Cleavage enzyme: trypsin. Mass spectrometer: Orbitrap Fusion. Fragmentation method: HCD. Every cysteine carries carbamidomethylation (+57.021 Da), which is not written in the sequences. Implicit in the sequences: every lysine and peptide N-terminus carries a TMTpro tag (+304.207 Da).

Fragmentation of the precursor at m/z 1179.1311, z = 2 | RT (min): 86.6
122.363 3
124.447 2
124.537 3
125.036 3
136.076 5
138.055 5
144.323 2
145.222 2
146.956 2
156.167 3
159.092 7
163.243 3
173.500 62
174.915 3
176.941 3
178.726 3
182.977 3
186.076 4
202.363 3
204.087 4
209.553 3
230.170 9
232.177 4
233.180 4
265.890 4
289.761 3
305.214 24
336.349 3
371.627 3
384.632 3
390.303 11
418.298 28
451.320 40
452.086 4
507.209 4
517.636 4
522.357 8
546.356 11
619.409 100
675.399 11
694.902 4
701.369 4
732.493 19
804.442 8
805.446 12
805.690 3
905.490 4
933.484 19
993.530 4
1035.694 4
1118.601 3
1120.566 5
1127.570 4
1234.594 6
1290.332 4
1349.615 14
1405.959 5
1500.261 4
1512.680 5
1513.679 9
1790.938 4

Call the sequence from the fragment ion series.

The 2+ precursor at m/z 1179.1311 corresponds to a neutral mass of 2356.248 Da.

y ions in order from the C-terminus, measured from water plus a proton (19.018):
y1 451.320: +432.302 = K(+304.21)
y2 522.357: +71.037 = A
y3 619.409: +97.052 = P
y4 732.493: +113.084 = L/I
From: last y ion; to: whole peptide (MH+); difference: 1624.76 = residues not identified by this step

Series: b; read from: N-terminus; start: a proton (1.007):
b1 418.298: +417.291 = L/I with the terminal +304.21
b2 546.356: +128.058 = Q
b3 675.399: +129.043 = E
b4 804.442: +129.043 = E
b5 933.484: +129.042 = E
b7 1234.594: +301.110 = a gap that may be D + W (this step gives no order)
b8 1349.615: +115.021 = D
b9 1512.680: +163.065 = Y

Joining the ladders at b 1512.680 and y 732.493: 113.09 = L/I

These singly charged ions give only part of the sequence: LQEEE[301.110]DYLLPAK. L = Leu or Ile.

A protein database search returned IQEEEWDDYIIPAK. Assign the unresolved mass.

301.110 = WD (calculated 301.106)
Whole peptide: calculated 2356.245 Da, measured 2356.248.

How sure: 99%
Interpreted peaks:
mz,ion
136.076,immonium Y
159.092,immonium W
305.214,whole tag
390.303,a1
418.298,b1
451.320,y1
507.209,int DDYI
522.357,y2
546.356,b2
619.409,y3
675.399,b3
732.493,y4
804.442,b4
905.490,a5
933.484,b5
1234.594,b7
1349.615,b8
1512.680,b9